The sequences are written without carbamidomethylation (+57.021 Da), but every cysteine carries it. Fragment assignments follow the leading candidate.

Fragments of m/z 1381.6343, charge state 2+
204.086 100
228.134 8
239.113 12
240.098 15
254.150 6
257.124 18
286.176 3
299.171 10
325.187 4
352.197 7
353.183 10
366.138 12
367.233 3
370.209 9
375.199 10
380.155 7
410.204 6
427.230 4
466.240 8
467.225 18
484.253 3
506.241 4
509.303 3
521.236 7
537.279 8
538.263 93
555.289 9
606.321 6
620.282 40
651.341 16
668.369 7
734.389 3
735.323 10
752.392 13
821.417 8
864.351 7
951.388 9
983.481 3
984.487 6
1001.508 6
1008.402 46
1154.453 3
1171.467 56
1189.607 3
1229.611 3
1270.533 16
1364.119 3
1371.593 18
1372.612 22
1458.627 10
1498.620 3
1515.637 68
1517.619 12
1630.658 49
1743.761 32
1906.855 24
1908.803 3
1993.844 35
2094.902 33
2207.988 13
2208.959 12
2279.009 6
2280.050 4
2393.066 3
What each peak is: no ion series assigned
Best candidate: not identified
Observed mass: 2761.254 Da

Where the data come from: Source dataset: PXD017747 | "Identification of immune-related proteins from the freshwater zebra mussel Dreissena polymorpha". Material from Dreissena polymorpha was analysed. Proteins were subjected to digestion with trypsin. Source instrument: Q Exactive HF.